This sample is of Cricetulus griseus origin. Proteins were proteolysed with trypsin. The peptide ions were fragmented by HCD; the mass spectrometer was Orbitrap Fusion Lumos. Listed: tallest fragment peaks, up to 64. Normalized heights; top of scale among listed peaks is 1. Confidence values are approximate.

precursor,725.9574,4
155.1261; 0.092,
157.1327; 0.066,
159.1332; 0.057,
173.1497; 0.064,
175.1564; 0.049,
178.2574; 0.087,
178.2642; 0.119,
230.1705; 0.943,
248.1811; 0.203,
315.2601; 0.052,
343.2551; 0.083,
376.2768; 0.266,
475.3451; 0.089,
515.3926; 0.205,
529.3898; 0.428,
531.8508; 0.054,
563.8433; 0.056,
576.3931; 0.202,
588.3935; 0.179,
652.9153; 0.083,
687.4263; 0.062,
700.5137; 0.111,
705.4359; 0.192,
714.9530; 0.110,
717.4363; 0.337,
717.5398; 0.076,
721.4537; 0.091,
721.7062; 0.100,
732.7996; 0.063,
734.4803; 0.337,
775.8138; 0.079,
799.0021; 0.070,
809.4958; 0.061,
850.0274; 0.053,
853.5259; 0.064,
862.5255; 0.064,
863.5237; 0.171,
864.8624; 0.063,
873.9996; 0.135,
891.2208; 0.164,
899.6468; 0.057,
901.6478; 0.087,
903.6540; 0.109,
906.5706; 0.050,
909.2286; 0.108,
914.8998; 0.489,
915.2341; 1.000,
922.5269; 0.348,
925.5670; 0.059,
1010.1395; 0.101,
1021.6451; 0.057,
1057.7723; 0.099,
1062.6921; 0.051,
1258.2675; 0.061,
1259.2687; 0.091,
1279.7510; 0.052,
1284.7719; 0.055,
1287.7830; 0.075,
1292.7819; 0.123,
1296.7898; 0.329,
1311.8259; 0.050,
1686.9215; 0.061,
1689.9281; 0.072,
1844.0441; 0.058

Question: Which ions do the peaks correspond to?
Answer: {"230.1705": "cleaved tag", "315.2601": "a_1", "343.2551": "b_1", "376.2768": "y_1", "475.3451": "y_2", "529.3898": "b_3++", "531.8508": "y_5++", "576.3931": "y_3", "588.3935": "y_6++", "652.9153": "y_7++", "687.4263": "y_4-H2O", "700.5137": "b_2", "705.4359": "y_4", "717.4363": "y_8++", "721.4537": "precursor-H2O++++", "721.7062": "precursor-NH3++++", "732.7996": "b_11+++", "734.4803": "b_7++", "775.8138": "b_12+++", "799.0021": "b_8++", "809.4958": "b_13+++", "853.5259": "y_14+++", "863.5237": "b_9++", "873.9996": "y_11++", "922.5269": "y_12++", "1057.7723": "b_3", "1062.6921": "y_5", "1844.0441": "y_12"}

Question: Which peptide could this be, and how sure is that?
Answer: [+229.1629]-LK[+229.1629]K[+229.1629]PPTDEELK[+229.1629]ETVK[+229.1629], probability 99%

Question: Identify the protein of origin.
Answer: Protein DEK (A0A8C2LGP8), residues 317 to 331; it is shared, with other genes numbering 2.